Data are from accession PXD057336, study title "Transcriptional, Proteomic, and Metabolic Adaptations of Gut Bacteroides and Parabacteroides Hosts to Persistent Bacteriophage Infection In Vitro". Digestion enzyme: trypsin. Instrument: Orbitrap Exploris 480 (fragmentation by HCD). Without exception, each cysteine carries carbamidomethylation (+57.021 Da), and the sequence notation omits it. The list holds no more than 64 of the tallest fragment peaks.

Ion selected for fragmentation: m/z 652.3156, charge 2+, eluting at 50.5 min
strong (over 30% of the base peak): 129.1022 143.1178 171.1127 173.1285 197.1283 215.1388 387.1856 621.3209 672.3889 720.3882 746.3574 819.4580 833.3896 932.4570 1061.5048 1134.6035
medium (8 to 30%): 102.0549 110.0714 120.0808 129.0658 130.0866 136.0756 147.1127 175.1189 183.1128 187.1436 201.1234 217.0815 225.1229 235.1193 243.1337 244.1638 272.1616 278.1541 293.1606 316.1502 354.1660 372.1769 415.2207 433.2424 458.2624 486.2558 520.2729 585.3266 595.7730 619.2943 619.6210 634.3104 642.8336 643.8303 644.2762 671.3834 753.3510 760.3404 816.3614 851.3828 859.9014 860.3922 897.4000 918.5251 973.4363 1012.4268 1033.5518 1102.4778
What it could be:
- EIEVSGNNWQK, firm, 99%
Mods: none; Formula: C56H86N16O20; Calculated monoisotopic mass: 1302.6204 Da; Matched intensity: 33%; Backbone bonds with an ion: 5 of 10; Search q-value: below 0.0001; Residues the ladder does not order: E1-I2, G6-Q10
Explained peaks: y7 = 833.3896; a2 = 215.1388; y1-H2O = 129.1022; y9 = 1061.5048; y8 = 932.4570; y6 = 746.3574; a1 = 102.0549; b2 = 243.1337; int EVS = 316.1502; y1 = 147.1127; b2-H2O = 225.1229; b3-H2O = 354.1660; b3 = 372.1769; b9-NH3 = 1012.4268; y1-NH3 = 130.0866; y7-NH3 = 816.3614
Further peaks fit a co-eluting peptide: AVTDVVVTSTNAK, charge 2, m/z 652.86; its peaks: b2 = 171.1127; b3 = 272.1616; b4 = 387.1856; y4 = 433.2424; b5 = 486.2558; y5 = 520.2729; b6 = 585.3266; y6 = 621.3209; y7 = 720.3882; y8 = 819.4580; y9 = 918.5251; y10 = 1033.5518; y11 = 1134.6035